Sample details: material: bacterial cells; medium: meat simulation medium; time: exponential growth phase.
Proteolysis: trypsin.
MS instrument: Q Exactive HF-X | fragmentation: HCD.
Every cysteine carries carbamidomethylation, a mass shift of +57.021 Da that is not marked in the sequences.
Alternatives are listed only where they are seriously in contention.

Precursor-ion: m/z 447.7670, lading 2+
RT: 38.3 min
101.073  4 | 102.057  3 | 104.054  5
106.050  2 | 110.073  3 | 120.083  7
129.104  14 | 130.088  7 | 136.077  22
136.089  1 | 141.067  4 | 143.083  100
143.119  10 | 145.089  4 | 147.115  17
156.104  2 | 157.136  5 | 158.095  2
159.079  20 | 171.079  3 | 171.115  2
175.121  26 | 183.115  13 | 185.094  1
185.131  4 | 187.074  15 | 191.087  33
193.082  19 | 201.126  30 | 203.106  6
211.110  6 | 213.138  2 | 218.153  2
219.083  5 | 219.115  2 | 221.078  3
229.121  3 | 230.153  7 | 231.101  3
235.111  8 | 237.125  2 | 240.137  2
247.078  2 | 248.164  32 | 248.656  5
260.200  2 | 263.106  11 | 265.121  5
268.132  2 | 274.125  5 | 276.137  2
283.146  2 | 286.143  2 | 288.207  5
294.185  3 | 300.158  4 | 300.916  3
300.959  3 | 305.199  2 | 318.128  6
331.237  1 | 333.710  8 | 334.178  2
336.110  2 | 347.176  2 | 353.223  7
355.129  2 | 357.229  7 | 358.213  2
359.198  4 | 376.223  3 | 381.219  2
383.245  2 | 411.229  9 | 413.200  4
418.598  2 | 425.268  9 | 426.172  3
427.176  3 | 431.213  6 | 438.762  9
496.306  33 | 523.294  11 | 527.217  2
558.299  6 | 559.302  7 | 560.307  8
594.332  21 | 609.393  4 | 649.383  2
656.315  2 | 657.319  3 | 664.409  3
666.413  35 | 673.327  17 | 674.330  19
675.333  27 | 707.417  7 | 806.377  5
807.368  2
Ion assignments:
666.41 → y6
496.31 → y4
201.13 → a2
175.12 → y1
438.76 → precursor-H2O++
425.27 → y3
333.71 → y6++
211.11 → b2-H2O
248.66 → y4++
288.21 → y2
609.39 → y5
102.06 → a1
110.07 → imm(H)
229.12 → b2
286.14 → b3
268.13 → b3-H2O
381.22 → b4-H2O
158.10 → y1-NH3
383.25 → y7++
305.20 → y5++
649.38 → y6-NH3
Suggested sequence: EVGIAHIR
Confidence: almost certain, 99%
Modifications: none; Calculated mass: 893.5083 Da; Error: +12.4 ppm; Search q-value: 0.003; From protein: Small ribosomal subunit protein uS11 (rpsK, A0AAW9K0P6); Residues: 17-24; Species: Carnobacterium maltaromaticum; Termini: one end was not made by the enzyme; Order not shown by the fragments: none